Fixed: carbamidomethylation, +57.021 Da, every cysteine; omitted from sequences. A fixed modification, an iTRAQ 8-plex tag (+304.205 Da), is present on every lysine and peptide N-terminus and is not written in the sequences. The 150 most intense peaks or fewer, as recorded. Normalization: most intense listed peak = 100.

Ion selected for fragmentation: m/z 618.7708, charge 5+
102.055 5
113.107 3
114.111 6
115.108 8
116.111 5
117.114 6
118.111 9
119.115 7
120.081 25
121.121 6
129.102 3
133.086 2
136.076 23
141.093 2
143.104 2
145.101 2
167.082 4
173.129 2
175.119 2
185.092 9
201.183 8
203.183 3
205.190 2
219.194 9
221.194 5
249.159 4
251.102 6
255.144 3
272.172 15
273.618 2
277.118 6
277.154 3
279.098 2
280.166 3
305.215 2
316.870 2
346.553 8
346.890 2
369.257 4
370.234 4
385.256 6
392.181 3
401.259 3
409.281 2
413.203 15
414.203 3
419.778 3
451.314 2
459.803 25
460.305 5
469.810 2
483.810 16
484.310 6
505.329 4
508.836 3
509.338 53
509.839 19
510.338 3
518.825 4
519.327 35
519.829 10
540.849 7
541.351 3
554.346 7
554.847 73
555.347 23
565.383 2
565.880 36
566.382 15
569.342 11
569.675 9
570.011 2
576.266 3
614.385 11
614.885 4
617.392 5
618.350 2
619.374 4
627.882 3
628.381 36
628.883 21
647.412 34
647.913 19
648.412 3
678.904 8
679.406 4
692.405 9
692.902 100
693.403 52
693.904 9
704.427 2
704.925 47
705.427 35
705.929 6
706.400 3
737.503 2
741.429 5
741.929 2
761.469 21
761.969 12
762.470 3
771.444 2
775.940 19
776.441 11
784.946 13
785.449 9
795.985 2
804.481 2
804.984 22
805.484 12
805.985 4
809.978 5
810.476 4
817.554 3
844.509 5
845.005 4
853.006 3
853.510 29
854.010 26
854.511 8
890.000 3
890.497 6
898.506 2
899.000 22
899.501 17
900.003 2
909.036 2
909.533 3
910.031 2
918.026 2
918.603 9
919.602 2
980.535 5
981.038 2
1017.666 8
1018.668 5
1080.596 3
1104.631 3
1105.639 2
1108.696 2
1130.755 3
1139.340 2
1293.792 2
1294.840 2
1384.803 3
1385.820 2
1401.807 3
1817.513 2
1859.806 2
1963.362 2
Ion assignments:
y1 +R 175.119
y2 +P 272.172
y3 +I 385.256
y4 +K 817.554
y4²⁺ 409.281
y5 +T 918.603
y5²⁺ 459.803
y6 +V 1017.666
y6²⁺ 509.338
y7 +I 1130.755
y7²⁺ 565.880
y8²⁺ +Y 647.412
y9²⁺ +D 704.925
y10²⁺ +L 761.469
y11²⁺ +S 804.984
y12²⁺ +P 853.510
y12³⁺ 569.342
y13²⁺ +E 918.026
b1 +K 737.503
b1²⁺ 369.257
b2²⁺ +T 419.778
b3²⁺ +Q 483.810
b4²⁺ +A 519.327
b5 +A 1108.696
b5²⁺ 554.847
b6²⁺ +F 628.381
b7 +E 1384.803
b7²⁺ 692.902
b8²⁺ +P 741.429
b9²⁺ +S 784.946
b11²⁺ +LD 899.000
b12²⁺ +Y 980.535
y2-NH3 255.144
y11-H2O²⁺ 795.985
y12-H2O²⁺ 844.509
y13-H2O²⁺ 909.036
b9-H2O²⁺ 775.940
b11-H2O²⁺ 890.000
b11-NH3²⁺ 890.497
PS-H2O internal 167.082
PS internal 185.092
YI-CO internal 249.159
DY-CO internal 251.102
FE internal 277.118
YI internal 277.154
DY internal 279.098
LDY internal 392.181
PSLD internal 413.203
PSLDY internal 576.266
imm E 102.055
imm Y 136.076
intact tag 305.215
tag reporter 113.107
tag reporter 114.111
tag reporter 115.108
tag reporter 116.111
tag reporter 117.114
tag reporter 118.111
tag reporter 119.115
tag reporter 121.121
PSLD internal isotope 414.203
y5²⁺ isotope 460.305
b3²⁺ isotope 484.310
y6²⁺ isotope 509.839
y6²⁺ 2nd isotope 510.338
b4²⁺ isotope 519.829
b5²⁺ isotope 555.347
y7²⁺ isotope 566.382
y12³⁺ isotope 569.675
y12³⁺ 2nd isotope 570.011
b6²⁺ isotope 628.883
y8²⁺ isotope 647.913
y8²⁺ 2nd isotope 648.412
b7²⁺ isotope 693.403
b7²⁺ 2nd isotope 693.904
y9²⁺ isotope 705.427
y9²⁺ 2nd isotope 705.929
b8²⁺ isotope 741.929
y10²⁺ isotope 761.969
y10²⁺ 2nd isotope 762.470
b9-H2O²⁺ isotope 776.441
b9²⁺ isotope 785.449
y11²⁺ isotope 805.484
y11²⁺ 2nd isotope 805.985
y12-H2O²⁺ isotope 845.005
y12²⁺ isotope 854.010
y12²⁺ 2nd isotope 854.511
b11²⁺ isotope 899.501
b11²⁺ 2nd isotope 900.003
y13-H2O²⁺ isotope 909.533
y13-H2O²⁺ 2nd isotope 910.031
y5 isotope 919.602
b12²⁺ isotope 981.038
y6 isotope 1018.668
b7 isotope 1385.820
Interpretation: KTQAAFEPSLDYIVTKIPR
How sure: almost certain
Other contenders: none found
Modifications: only the fixed ones
Chemical formula: C121[13C]21H233N34[15N]3O38
Precursor error: +4.0 ppm
Share of listed intensity explained: 84%
Cleavages seen: 18 of 18
Residues the ladder does not order: none

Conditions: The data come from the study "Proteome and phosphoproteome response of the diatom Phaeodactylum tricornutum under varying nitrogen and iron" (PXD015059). Origin (species): Phaeodactylum tricornutum. Sample conditions: material: cells; fraction: fraction 3. The spectra were recorded on LTQ Orbitrap Velos.